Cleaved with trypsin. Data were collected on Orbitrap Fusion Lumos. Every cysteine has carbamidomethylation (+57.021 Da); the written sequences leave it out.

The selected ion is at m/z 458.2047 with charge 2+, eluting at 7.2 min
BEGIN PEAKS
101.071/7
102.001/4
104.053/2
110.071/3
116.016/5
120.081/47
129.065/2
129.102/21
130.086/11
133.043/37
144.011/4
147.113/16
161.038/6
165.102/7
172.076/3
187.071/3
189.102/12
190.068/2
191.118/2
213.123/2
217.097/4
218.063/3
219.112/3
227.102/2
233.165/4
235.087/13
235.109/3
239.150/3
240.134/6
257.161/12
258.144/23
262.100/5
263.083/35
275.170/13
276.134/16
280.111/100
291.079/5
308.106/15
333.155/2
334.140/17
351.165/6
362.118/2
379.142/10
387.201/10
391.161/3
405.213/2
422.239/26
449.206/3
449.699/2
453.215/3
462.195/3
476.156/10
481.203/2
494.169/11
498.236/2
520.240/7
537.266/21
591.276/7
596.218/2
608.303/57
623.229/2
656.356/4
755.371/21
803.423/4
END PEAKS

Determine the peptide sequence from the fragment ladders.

From precursor m/z 458.2047 and charge 2+, the neutral mass comes to 914.395 Da.

y series, C-terminal end first, starting from the mass of water plus a proton (19.018):
y1 147.113: +128.095 = K
y2 275.170: +128.057 = Q
y3 422.239: +147.069 = F
y4 537.266: +115.027 = D
y5 608.303: +71.037 = A
y6 755.371: +147.068 = F
From the final y ion to the full peptide (MH+): 160.03 = C(+57.02)

b ions in order from the N-terminus, measured from a proton (1.007):
b2 308.106: +307.099 = perhaps C(+57.02) + F (order unknown)
b3 379.142: +71.036 = A
b4 494.169: +115.027 = D
Last b ion to whole peptide (MH+, less water): 403.22 = a gap, left open

CFADFQK, calculated mass 914.396 Da, is the peptide that was matched.

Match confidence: 0.99
Peak annotations: 147.113 [y1]; 275.170 [y2]; 422.239 [y3]; 537.266 [y4]; 608.303 [y5]; 755.371 [y6]; 308.106 [b2]; 379.142 [b3]; 494.169 [b4]; 129.102 [y1-H2O]; 130.086 [y1-NH3]; 257.161 [y2-H2O]; 258.144 [y2-NH3]; 405.213 [y3-NH3]; 520.240 [y4-NH3]; 591.276 [y5-NH3]; 476.156 [b4-H2O]; 623.229 [b5-H2O]; 133.043 [a1]; 280.111 [a2]; 187.071 [internal AD]; 191.118 [internal FA-CO]; 219.112 [internal FA]; 276.134 [internal FQ]; 334.140 [internal FAD]; 391.161 [internal DFQ]; 462.195 [internal ADFQ]; 101.071 [imm(Q)]; 120.081 [imm(F)]